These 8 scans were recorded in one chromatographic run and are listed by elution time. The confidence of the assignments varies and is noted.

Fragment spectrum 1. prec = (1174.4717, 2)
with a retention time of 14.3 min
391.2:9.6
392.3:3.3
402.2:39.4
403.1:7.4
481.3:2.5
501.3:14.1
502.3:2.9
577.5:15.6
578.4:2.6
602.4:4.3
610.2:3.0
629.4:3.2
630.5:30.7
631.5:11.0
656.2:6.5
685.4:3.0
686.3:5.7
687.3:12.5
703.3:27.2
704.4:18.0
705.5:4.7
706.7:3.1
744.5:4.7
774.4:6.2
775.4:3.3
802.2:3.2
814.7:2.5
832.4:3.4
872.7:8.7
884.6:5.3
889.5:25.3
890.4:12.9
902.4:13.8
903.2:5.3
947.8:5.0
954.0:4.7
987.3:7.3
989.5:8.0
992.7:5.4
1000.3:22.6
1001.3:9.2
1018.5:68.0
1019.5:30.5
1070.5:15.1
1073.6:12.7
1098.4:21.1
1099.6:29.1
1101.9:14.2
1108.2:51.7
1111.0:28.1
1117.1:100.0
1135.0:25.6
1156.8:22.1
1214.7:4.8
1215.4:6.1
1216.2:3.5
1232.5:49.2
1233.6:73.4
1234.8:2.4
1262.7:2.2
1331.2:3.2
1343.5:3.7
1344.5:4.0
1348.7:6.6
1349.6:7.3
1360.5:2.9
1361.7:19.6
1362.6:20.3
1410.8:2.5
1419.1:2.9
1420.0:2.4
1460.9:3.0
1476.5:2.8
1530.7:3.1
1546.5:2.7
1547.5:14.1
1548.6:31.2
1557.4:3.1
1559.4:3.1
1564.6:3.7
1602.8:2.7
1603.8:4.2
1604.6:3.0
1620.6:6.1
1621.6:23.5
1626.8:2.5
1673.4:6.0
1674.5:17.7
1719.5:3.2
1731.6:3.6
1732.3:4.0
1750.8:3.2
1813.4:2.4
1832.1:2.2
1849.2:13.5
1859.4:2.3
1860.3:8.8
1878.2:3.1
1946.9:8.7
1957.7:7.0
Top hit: [+229.1629]-GDVEGSQSQDEGEGS[+79.9663]GESER - 95%
Explained intensity: 47%
Source protein: Structural maintenance of chromosomes protein 3 (SMC3, Q9UQE7)
Position in protein: 1060-1079
Labelled peaks:
391.2 y3
392.3 y3 isotope
402.2 b2
403.1 b2 isotope
501.3 b3
577.5 y5
578.4 y5 isotope
602.4 a4
630.5 b4
631.5 b4 isotope
687.3 b5
703.3 y7-H3PO4
744.5 y6
774.4 b6
775.4 b6 isotope
832.4 y8-H3PO4
884.6 b7-H2O
889.5 y9-H3PO4
890.4 y9-H3PO4 isotope
902.4 b7
987.3 y9
989.5 b8
1018.5 y10-H3PO4
1019.5 y10-H3PO4 isotope
1098.4 y10-H2O
1099.6 b9-H2O
1214.7 b10-H2O
1215.4 b10-NH3
1216.2 b10-NH3 isotope
1232.5 b10
1343.5 b11-H2O
1344.5 b11-NH3
1348.7 y13-H3PO4
1361.7 b11
1362.6 b11 isotope
1476.5 y14-H3PO4
1530.7 b13-NH3
1547.5 b13
1620.6 y16-H3PO4
1946.9 y18 or b18-H3PO4
1957.7 b17

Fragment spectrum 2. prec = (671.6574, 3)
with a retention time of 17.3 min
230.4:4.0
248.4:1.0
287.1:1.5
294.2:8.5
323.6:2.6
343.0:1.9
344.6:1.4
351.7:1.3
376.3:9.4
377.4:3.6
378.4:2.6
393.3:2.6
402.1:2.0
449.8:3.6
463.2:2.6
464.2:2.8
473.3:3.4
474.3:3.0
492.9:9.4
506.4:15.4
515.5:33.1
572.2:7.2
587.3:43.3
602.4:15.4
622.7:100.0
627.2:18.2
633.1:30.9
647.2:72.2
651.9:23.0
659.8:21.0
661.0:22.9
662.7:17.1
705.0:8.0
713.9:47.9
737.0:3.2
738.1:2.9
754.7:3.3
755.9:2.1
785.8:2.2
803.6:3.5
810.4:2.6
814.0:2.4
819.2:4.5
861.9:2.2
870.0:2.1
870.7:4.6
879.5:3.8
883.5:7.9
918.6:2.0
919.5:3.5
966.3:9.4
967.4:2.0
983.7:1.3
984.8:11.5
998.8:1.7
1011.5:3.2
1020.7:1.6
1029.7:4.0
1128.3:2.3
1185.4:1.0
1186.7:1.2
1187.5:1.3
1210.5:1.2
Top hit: [+229.1629]-SS[+79.9663]AEAQTPEDTPNK[+229.1629] - 60%; else [+229.1629]-S[+79.9663]SAEAQTPEDTPNK[+229.1629] - 35%
Source protein: Trans-Golgi network integral membrane protein 2 (TGOLN2, O43493)
Position in protein: 70-83
Labelled peaks (first sequence):
376.3 y1
473.3 y2-NH3
506.4 y7-H2O++
515.5 y7++
587.3 y3
705.0 b11-H2O++
713.9 b11++
803.6 y5
810.4 b13-H2O++
883.5 b6
983.7 b8-H3PO4
1029.7 y7

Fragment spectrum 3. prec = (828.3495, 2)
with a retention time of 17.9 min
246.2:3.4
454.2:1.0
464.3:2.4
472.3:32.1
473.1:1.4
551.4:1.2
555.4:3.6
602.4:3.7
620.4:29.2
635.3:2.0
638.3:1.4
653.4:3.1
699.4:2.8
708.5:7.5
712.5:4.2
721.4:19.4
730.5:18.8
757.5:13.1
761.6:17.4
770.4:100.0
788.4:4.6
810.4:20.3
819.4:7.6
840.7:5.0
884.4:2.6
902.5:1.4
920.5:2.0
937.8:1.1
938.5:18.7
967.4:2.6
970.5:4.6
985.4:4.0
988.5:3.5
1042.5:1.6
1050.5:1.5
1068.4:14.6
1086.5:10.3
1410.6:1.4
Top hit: [+229.1629]-AYSS[+79.9663]PSTT[+79.9663]PEAR - 85%; else [+229.1629]-AYSSPS[+79.9663]TT[+79.9663]PEAR - 10%
Explained intensity: 34%
Source protein: Protein Smaug homolog 1 (SAMD4A, Q9UPU9)
Position in protein: 417-428
Labelled peaks (first sequence):
246.2 y2
464.3 b2
472.3 y4
473.1 y4 isotope
551.4 b3
555.4 y5-H3PO4
620.4 b4-H3PO4
653.4 y5
819.4 prec-H2O++
840.7 y8-H3PO4
884.4 b6-H2O
902.5 b6
920.5 y8-H2O
938.5 y8
985.4 b7-H2O
1086.5 b8-H3PO4
1410.6 b10

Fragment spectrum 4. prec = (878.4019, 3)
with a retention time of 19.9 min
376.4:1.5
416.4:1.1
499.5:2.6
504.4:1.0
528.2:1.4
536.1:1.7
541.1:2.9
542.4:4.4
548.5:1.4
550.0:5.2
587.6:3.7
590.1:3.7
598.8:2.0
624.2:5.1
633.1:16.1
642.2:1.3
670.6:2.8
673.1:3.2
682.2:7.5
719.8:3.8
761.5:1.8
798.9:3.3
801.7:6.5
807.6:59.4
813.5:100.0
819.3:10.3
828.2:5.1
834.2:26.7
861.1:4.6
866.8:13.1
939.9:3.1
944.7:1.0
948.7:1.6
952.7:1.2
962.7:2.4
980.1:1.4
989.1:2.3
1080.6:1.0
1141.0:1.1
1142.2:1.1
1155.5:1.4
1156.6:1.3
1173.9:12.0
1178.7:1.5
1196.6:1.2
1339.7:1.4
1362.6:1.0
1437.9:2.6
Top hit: [+229.1629]-WGS[+79.9663]QGNRTPS[+79.9663]PNSNEQQK[+229.1629] - 95%
Explained intensity: 36%
Source protein: Differentially expressed in FDCP 6 homolog (DEF6, Q9H4E7)
Position in protein: 588-605
Labelled peaks:
499.5 b7-H3PO4++
542.4 b3-H3PO4
550.0 b8-H3PO4++
587.6 y8++
598.8 b9-H3PO4++
633.1 y15-H3PO4+++
682.2 b10-H3PO4++
719.8 y10++
807.6 b5-H2O
939.9 b6
962.7 y6
1173.9 y8
1437.9 y10

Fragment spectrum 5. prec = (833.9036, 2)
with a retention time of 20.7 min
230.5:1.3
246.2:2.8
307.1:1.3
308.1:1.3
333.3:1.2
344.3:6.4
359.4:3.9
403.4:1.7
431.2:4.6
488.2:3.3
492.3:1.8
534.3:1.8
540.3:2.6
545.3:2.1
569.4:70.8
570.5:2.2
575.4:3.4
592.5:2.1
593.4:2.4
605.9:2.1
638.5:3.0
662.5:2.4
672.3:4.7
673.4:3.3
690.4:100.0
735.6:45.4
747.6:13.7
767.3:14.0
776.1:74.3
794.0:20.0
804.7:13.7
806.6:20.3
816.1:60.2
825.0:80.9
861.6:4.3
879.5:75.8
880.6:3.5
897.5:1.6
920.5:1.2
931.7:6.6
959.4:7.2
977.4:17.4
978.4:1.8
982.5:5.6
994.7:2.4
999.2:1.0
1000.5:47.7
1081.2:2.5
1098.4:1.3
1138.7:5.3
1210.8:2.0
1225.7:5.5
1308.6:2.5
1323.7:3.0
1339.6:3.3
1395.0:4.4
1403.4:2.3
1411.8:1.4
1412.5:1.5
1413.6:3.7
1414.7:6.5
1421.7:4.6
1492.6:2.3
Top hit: [+229.1629]-NSGSDGSPS[+79.9663]PLLAR - 65%; else [+229.1629]-NSGSDGS[+79.9663]PSPLLAR - 35%
Source protein: Nck-associated protein 5-like (NCKAP5L, Q9HCH0)
Position in protein: 490-503
Labelled peaks (first sequence):
246.2 y2
344.3 b1
359.4 y3
431.2 b2
488.2 b3
569.4 y5
570.5 y5 isotope
575.4 b4
638.5 y6-H3PO4
672.3 b5-H2O
690.4 b5
735.6 y7-H3PO4
747.6 b6
806.6 a7
825.0 prec-H2O++
879.5 y9-H3PO4
880.6 y9-H3PO4 isotope
959.4 y9-H2O
977.4 y9
978.4 y9 isotope
994.7 y10-H3PO4
1000.5 b9-H3PO4
1138.7 y12-H3PO4
1225.7 y13-H3PO4
1308.6 b11
1421.7 b12
1492.6 b13

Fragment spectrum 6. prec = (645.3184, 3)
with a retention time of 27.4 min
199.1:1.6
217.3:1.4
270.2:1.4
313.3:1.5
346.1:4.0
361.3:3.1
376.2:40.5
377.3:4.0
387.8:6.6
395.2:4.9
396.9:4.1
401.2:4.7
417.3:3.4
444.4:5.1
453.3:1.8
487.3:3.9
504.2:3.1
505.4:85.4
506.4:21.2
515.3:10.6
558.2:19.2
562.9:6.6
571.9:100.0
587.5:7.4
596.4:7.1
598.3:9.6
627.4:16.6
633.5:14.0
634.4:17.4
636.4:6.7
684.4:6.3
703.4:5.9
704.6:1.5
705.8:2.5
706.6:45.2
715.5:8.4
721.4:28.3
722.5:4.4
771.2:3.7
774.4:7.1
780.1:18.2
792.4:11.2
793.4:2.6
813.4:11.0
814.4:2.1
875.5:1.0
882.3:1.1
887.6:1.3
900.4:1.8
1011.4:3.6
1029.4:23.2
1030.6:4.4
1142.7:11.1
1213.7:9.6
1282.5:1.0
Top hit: [+229.1629]-SS[+79.9663]TVESEIASEEK[+229.1629] - 65%; else [+229.1629]-S[+79.9663]STVESEIASEEK[+229.1629] - 15%; else [+229.1629]-SST[+79.9663]VESEIASEEK[+229.1629] - 15%
Source protein: Zinc finger and BTB domain-containing protein 1 (ZBTB1, Q9Y2K1)
Position in protein: 304-316
Labelled peaks (first sequence):
361.3 y4++
376.2 y1
377.3 y1 isotope
396.9 y5++
444.4 y6-H2O++
505.4 y2
506.4 y2 isotope
515.3 b7++
558.2 b9-H3PO4++
562.9 b8-H2O++
571.9 b8++
598.3 b9-H2O++
634.4 y3
684.4 b4
703.4 y4-H2O
704.6 y4-H2O isotope
706.6 b11-H2O++
715.5 b11++ or b5-H3PO4
721.4 y4
722.5 y4 isotope
774.4 y5-H2O
780.1 b12++
792.4 y5
793.4 y5 isotope
813.4 b5
814.4 b5 isotope
900.4 b6
1011.4 b7-H2O
1029.4 b7
1030.6 b7 isotope
1142.7 b8
1213.7 b9

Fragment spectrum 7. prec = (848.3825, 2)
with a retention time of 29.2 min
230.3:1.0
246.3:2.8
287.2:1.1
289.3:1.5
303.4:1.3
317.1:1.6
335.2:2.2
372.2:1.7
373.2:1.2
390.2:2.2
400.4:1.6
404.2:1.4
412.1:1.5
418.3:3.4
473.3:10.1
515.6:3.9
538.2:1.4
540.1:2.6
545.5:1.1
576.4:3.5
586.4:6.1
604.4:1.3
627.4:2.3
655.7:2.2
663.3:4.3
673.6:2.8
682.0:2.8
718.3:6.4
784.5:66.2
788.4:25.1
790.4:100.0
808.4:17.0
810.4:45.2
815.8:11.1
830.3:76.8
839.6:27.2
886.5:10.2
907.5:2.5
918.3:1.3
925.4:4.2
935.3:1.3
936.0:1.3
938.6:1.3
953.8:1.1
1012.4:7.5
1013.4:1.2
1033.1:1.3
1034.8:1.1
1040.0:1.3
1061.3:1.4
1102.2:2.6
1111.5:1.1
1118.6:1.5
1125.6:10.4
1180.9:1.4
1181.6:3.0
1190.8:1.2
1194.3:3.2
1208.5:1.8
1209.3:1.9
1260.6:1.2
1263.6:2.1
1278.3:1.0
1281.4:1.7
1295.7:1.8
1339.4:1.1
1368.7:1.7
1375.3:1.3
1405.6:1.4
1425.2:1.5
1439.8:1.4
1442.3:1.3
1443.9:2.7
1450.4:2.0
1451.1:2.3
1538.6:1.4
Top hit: [+229.1629]-SSS[+79.9663]LSDFSWSQR - 90%
Explained intensity: 30%
Source protein: Cytohesin-interacting protein (CYTIP, O60759)
Position in protein: 64-75
Labelled peaks:
390.2 y3
473.3 b3-H3PO4
576.4 y4
586.4 b4-H3PO4
663.3 y5
788.4 b6-H3PO4
810.4 y6
839.6 prec-H2O++
886.5 b6
907.5 y7-H2O
925.4 y7
1012.4 y8
1013.4 y8 isotope
1125.6 y9
1208.5 b9-H3PO4

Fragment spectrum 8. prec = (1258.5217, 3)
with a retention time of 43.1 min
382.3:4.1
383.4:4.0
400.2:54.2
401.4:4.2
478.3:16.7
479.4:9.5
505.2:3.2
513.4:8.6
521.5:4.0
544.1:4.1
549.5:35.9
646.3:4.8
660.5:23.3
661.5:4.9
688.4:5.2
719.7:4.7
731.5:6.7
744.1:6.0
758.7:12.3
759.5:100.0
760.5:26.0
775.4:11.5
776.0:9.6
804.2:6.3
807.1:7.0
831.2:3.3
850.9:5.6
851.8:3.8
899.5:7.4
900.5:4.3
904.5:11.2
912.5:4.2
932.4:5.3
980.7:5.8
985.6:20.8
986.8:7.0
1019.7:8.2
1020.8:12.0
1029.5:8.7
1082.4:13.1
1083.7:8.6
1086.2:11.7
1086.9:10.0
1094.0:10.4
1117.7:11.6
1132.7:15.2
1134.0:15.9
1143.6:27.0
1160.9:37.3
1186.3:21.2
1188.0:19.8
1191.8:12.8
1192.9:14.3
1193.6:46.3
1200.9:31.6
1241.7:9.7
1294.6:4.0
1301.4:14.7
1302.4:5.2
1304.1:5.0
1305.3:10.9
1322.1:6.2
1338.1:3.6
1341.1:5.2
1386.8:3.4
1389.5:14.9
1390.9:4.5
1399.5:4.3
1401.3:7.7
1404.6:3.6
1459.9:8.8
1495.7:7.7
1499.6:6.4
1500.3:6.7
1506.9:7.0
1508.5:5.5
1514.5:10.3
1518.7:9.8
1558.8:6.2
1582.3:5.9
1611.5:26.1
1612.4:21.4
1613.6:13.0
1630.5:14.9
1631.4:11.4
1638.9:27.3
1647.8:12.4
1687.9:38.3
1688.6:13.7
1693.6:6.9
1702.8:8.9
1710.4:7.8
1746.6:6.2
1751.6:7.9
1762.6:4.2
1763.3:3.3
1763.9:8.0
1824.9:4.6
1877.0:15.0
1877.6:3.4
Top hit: [+229.1629]-TFAPLPEFEQEEDDGEVT[+79.9663]EDS[+79.9663]DEDFIQPR - 99%
Explained intensity: 53%
Source protein: E3 ubiquitin-protein ligase TRIM33 (TRIM33, Q9UPN9)
Position in protein: 1085-1113
Labelled peaks:
382.3 y3-H2O
400.2 y3
401.4 y3 isotope
478.3 b2
513.4 y4
521.5 a3
549.5 b3
646.3 b4
660.5 y5
661.5 y5 isotope
731.5 a5
759.5 b5
760.5 b5 isotope
775.4 y6
807.1 y13-H3PO4++
904.5 y7
985.6 b7
1019.7 y8
1082.4 b17++
1132.7 b8
1186.3 y9
1188.0 b19-H3PO4++
1192.9 y19++
1294.6 b20++
1301.4 y10
1302.4 y10 isotope
1389.5 b10
1459.9 y23++
1500.3 b23++
1518.7 b11
1582.3 b25-H3PO4++
1611.5 y12
1612.4 y12 isotope
1638.9 b26-H3PO4++
1647.8 b12
1687.9 b26++
1693.6 y13-NH3
1702.8 b27-H3PO4++

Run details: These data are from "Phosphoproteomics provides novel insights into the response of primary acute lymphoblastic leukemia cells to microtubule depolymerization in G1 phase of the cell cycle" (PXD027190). The biological source of the sample is Homo sapiens. The study asks which protein expression and phosphorylation changes follow microtubule depolymerization by vincristine in G1-phase primary acute lymphoblastic leukemia cells. Elutriated G1 cells were treated with vehicle or vincristine for 12 h, with or without palbociclib pretreatment to block death induction, in biological triplicate and measured by TMT-multiplexed phosphoproteomics and total proteomics. The sample: strain: ALL-5 primary acute lymphoblastic leukemia cells; material: cells (G1 phase, elutriated); health: acute lymphoblastic leukemia; medium: Iscove's Modified Dulbecco's Medium with supplements; extract: phosphopeptide enriched (TiO2 and Fe-NTA). Proteins were proteolysed with trypsin. Measurements were performed with Orbitrap Fusion Lumos as the instrument. Fragments were measured at unit resolution, so match them within 0.5 m/z.